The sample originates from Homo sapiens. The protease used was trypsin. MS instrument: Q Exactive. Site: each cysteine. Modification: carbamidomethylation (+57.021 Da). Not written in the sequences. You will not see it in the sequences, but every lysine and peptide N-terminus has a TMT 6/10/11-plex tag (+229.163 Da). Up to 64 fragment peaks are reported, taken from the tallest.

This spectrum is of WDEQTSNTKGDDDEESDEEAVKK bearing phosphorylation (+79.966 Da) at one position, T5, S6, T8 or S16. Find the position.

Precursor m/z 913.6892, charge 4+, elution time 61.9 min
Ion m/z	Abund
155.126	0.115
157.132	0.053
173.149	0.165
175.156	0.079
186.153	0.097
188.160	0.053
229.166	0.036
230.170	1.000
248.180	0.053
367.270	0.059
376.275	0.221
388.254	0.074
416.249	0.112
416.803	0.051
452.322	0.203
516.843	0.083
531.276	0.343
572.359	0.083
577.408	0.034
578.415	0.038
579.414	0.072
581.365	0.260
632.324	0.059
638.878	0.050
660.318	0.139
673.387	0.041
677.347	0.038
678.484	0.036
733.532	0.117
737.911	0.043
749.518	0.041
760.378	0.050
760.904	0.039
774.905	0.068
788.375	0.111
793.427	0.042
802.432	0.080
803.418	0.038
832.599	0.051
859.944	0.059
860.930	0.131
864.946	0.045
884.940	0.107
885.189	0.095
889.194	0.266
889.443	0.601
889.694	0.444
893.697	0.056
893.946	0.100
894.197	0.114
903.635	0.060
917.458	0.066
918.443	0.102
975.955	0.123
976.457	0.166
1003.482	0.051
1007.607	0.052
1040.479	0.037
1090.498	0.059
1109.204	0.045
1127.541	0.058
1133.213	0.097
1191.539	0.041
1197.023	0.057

Assigned site S16: WDEQTSNTKGDDDEES(ph)DEEAVKK. Fits S16, not T8: b11^2 at 860.930, b12^2 at 918.443 and b13^2 at 975.955. A modification at S16 accounts for b11^2 at 860.930, b13^2 at 975.955 and b6 at 976.457, whereas one at S6 does not. Ion(s) b11^2 at 860.930, b13^2 at 975.955 and b6 at 976.457: match for S16, no match for T5.

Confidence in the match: 99%
Interpreted peaks: intact tag at 230.170, precursor-H3PO4^4 13C at 889.443, precursor-H3PO4^4 13C2 at 889.694, b2 at 531.276, precursor-H3PO4^4 at 889.194, y6^2 at 581.365, y1 at 376.275, y4^2 at 452.322, b6 at 976.457, b3 at 660.318, b11^2 at 860.930, b13^2 at 975.955, y2 at 733.532, b1 at 416.249, b4 at 788.375, b12^2 at 918.443, y6-H2O^2 at 572.359, y5^2 at 516.843, y10-H3PO4^2 at 802.432, a1 at 388.254, b9^2 at 774.905, y12-H3PO4^2 at 917.458, y4 at 903.635, b7 at 1090.498, y11-H3PO4^2 at 859.944, a3 at 632.324, y2^2 at 367.270, b17-H3PO4^2 at 1197.023, y3^2 at 416.803, y14-H3PO4^2 at 1003.482, y3 at 832.599, y7^2 at 638.878, a4 at 760.378, y9-H3PO4^2 at 737.911, b8 at 1191.539, y8-H3PO4^2 at 673.387, b10^2 at 803.418, b14^2 at 1040.479